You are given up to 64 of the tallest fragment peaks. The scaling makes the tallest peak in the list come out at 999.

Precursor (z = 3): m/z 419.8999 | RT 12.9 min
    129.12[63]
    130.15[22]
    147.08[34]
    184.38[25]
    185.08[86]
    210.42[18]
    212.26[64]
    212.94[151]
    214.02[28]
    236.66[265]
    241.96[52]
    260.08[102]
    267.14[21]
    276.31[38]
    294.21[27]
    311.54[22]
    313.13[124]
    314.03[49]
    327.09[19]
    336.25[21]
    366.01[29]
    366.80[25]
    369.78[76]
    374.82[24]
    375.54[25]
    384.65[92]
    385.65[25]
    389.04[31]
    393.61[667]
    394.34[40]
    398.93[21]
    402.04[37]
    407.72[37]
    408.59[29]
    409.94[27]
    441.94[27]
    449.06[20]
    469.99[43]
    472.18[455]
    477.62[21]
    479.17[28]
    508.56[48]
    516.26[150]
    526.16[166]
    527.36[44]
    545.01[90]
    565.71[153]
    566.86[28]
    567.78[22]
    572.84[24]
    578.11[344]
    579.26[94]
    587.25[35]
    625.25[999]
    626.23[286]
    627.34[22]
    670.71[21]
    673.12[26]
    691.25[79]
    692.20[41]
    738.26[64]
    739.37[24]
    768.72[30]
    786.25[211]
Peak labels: 472.18 y4+, 236.66 y4++, 587.25 y5+, 294.21 y5++, 572.84 y10++, 241.96 b2+, 786.25 b7+, 393.61 b7++, 384.65 b7-H2O++, 313.13 a3+
Top hit: IKVENSDPVTR
Match probability: 0.99
Mods: none; Elemental formula: C53H92N16O19; Precursor error: +4.3 ppm; Explained intensity: 32%; Bond coverage: 4 of 10; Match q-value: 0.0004; Protein match: Ribonuclease R (rnr, A0A2T5IN73); Measured neutral mass: 1256.678 Da; Residues the ladder does not order: V3-S6, P8-R11

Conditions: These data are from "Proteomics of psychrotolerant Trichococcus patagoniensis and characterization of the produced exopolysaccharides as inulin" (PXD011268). The analysed material came from Trichococcus patagoniensis. Sample conditions: strain: DSM 18806T; material: cells; treatment: growth at 0 °C; extract: French press lysate, in-gel tryptic digest; fraction: gel slice b. Protease used: trypsin. Acquisition details: instrument LTQ Orbitrap, fragmentation CID. Fragment m/z values are accurate only to about 0.5.